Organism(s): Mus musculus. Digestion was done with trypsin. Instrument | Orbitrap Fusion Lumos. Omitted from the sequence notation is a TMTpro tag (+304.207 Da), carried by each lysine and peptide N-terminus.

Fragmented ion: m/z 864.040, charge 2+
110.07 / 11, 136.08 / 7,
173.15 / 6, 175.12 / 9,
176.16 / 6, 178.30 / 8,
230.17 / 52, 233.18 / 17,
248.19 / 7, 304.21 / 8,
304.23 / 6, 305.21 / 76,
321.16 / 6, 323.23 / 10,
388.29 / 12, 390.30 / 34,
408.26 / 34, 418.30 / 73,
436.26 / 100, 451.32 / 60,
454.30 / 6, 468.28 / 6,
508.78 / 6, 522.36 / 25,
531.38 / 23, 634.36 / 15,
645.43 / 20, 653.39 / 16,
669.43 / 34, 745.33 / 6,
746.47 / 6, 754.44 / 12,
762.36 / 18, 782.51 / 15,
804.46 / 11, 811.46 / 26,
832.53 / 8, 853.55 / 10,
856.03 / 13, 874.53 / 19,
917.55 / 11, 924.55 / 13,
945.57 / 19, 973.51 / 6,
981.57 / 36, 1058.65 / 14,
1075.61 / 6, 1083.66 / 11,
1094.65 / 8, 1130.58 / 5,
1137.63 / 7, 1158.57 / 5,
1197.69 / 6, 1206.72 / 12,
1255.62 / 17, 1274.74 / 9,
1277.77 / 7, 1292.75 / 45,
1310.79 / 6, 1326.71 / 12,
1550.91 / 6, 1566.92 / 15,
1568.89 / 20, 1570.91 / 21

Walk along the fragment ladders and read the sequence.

A neutral mass of 1726.065 Da follows from the precursor at m/z 864.040 with charge 2+.

y series, C-terminal residue first, counted from water plus a proton (19.018):
y1 451.32: +432.30 = K(+304.21)
y2 522.36: +71.04 = A
y3 669.43: +147.07 = F
y4 782.51: +113.08 = L/I
y5 853.55: +71.04 = A
Between the last y ion and the whole peptide (MH+): 873.52 = an unassigned stretch

b series, N-terminal end first, starting from the mass of a proton (1.007):
b1 418.30: +417.29 = L/I with the terminal +304.21
b2 531.38: +113.08 = L/I
b3 645.43: +114.05 = N
b4 746.47: +101.04 = T
b5 874.53: +128.06 = Q
b6 945.57: +71.04 = A
b7 1058.65: +113.08 = L/I
From the last b ion to the whole peptide (MH+, less water): 650.41 = an unassigned stretch

Record: peptide LINTQAIFAK, matched; mass 1726.064 Da, calculated. The masses do not tell L from I, so that choice is not read from the ladders.

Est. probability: 0.99
Fragment ions: 305.21: intact tag | 390.30: a1 | 418.30: b1 | 451.32: y1 | 522.36: y2 | 531.38: b2 | 645.43: b3 | 669.43: y3 | 746.47: b4 | 782.51: y4 | 853.55: y5 | 874.53: b5 | 945.57: b6 | 1058.65: b7 | 1292.75: y9-NH3